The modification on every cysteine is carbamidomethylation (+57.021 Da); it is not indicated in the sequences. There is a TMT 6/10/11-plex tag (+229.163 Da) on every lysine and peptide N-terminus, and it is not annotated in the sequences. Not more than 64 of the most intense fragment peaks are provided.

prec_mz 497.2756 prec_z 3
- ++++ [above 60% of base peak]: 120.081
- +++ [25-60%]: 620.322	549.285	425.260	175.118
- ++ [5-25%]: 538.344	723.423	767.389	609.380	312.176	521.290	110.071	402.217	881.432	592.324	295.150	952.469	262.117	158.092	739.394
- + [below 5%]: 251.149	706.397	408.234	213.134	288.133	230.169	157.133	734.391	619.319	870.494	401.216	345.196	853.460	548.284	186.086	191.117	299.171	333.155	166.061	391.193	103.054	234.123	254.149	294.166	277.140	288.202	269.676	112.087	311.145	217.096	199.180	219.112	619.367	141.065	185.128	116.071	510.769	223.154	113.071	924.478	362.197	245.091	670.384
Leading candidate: DGFAFNAIIHR
How sure: 99%
PTMs: only the fixed ones
Elemental formula: C66[13C]4H105N18[15N]O17
Monoisotopic mass: 1488.8040 Da
Precursor error: +0.6 ppm
Matched intensity: 93%
Cleavages seen: 10 of 10
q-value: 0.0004
Stretches of unproven order: none
Interpreted peaks: y1 (175.118), y2 (312.176), y3 (425.260), y3^2 (213.134), y4 (538.344), y4^2 (269.676), y5 (609.380), y6 (723.423), y7 (870.494), b1 (345.196), b2 (402.217), b3 (549.285), b4 (620.322), b5 (767.389), b6 (881.432), b7 (952.469), y1-NH3 (158.092), y2-H2O (294.166), y2-NH3 (295.150), y3-NH3 (408.234), y6-NH3 (706.397), y7-NH3 (853.460), a3 (521.290), a4 (592.324), a5 (739.394), a7 (924.478), int. AI-CO (157.133), int. AI (185.128), int. NA (186.086), int. FA-CO (191.117), int. FA (219.112), int. IH-CO (223.154), int. FN-CO (234.123), int. IH (251.149), int. FN (262.117), int. NAI (299.171), int. AFN (333.155), imm. H (110.071), imm. R-NH3 (112.087), imm. F (120.081), cleaved tag (230.169)

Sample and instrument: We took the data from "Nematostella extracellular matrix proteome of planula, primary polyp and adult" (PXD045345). This sample is of Nematostella vectensis origin. Recorded for this sample: material: decellularized mesoglea (extracellular matrix). Peptides were produced with trypsin as the protease. MS/MS acquired on Q Exactive.